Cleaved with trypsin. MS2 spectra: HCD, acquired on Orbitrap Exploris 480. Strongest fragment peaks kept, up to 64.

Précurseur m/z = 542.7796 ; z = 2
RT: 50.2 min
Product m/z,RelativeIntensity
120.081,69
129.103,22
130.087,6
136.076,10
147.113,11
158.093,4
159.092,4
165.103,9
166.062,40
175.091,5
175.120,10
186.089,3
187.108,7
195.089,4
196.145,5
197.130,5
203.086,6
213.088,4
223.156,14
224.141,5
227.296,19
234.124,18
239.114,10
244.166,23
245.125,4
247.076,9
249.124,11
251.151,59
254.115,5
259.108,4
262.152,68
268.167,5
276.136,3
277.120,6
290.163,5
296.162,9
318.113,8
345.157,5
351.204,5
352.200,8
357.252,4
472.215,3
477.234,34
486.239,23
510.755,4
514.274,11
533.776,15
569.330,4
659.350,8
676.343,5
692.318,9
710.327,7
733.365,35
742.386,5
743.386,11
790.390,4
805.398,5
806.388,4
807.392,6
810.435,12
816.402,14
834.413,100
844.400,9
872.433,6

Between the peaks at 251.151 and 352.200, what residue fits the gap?
The two peaks differ by 101.049; this matches threonine (T), residue mass 101.048.

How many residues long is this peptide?
Length: 9 residues.

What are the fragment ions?
834.413 y7+, 262.152 y2+, 251.151 b2+, 733.365 y6+, 477.234 y8-H2O++, 486.239 y8++, 533.776 p-H2O++, 223.156 a2+, 816.402 y7-H2O+, 175.120 y1+, 239.114 internal-HT, 352.200 b3+, 805.398 b7-H2O+, 676.343 y5+, 345.157 internal-TGW, 159.092 imm W, 245.125 y2-NH3+, 158.093 y1-NH3+

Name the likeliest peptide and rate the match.
IHTGWLDSR
How sure: secure, 99%